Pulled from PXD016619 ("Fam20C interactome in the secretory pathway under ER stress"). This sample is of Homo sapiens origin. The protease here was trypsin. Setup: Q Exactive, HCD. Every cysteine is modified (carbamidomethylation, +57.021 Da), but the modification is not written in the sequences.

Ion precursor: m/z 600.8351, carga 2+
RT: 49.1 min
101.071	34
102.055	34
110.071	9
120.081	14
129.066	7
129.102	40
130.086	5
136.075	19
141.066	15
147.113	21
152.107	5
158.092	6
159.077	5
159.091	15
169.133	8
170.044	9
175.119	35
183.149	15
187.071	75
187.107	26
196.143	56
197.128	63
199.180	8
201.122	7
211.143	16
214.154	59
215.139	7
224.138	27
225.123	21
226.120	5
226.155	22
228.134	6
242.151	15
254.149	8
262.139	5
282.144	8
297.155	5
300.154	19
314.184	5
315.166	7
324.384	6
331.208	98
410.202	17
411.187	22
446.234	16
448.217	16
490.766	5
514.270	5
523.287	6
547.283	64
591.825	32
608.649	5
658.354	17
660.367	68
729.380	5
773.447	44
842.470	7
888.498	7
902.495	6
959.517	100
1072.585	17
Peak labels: y1 +R at 175.119, y3 +GV at 331.208, y4 +D at 446.234, y5 +T at 547.283, y6 +L at 660.367, y7 +L at 773.447, y8 +E at 902.495, y9 +G at 959.517, y10 +L at 1072.585, b2 +QL at 242.151, y1-17 at 158.092, y3-17 at 314.184, b2-18 at 224.138, b2-17 at 225.123, b3-17 at 282.144, b4-18 at 410.202, b4-17 at 411.187, b5-18 at 523.287, a1 at 101.071, a2 at 214.154, prec-18^2+ at 591.825, internal GE-28 at 159.077, internal GE at 187.071, internal LT-18 at 197.128, internal LT at 215.139, internal LGE at 300.154, imm E at 102.055
Top candidate: QLGELLTDGVR (firm)
Mods: none | Error: +3.9 ppm | Bond coverage: 9 of 10 | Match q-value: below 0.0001 | Taxon: Homo sapiens | Neutral mass: 1199.656 Da